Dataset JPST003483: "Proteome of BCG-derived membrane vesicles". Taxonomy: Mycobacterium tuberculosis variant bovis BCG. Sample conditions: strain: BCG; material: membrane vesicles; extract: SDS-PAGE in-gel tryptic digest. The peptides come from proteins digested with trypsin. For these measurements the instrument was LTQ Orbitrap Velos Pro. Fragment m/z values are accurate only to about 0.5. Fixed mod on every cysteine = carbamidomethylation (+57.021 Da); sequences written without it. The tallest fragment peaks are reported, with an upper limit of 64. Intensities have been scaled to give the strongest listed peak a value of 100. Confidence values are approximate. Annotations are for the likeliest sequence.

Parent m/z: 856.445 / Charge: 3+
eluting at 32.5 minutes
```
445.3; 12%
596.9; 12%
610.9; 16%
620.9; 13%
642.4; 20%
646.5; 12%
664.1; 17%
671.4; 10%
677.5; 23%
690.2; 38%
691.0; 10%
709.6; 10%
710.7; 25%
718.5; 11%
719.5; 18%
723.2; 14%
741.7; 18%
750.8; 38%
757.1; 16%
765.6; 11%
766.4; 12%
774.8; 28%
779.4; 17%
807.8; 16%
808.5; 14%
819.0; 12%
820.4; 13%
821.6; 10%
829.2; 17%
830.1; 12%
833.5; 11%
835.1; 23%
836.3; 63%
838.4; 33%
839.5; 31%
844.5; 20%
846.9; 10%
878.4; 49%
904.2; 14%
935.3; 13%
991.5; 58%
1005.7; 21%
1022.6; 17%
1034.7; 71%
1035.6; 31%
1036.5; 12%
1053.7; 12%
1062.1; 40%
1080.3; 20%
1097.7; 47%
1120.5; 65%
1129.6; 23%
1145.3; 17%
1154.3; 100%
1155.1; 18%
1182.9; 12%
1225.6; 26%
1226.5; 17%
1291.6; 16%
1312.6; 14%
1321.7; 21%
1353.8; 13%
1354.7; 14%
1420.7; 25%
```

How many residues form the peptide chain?
Residue count: 25.

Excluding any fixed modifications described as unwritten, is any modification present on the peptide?
Yes. The peptide carries the following: oxidation on M14.

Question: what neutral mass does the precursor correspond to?
M = (m/z − 1.00728) × 3 = 2566.313 Da.

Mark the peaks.
- y5, 445.3
- y7, 671.4
- y11, 1129.6
- y15^2+, 766.4
- b12^2+, 610.9
- b13, 1291.6
- b13^2+, 646.5
- b16^2+, 820.4
- b19^2+, 1005.7
- b20^2+, 1062.1
- b21^2+, 1097.7
- b22^2+, 1154.3
- b23^2+, 1182.9
- b14-H2O, 1420.7
- b22-H2O^2+, 1145.3

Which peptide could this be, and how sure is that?
AVPREPDEAALAAM(+15.99)SNQELLALGGK (99%)

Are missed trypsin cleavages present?
1, on the C-terminal side of R4.

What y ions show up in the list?
y5, y7, y11 and y15.

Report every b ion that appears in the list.
b12, b13, b16, b19, b20, b21, b22 and b23.

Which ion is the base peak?
The peak at m/z 1154.3 is the ion b22^2+, which here means the first 22 residues (AVPREPDEAALAAMSNQELLAL), charge 2+.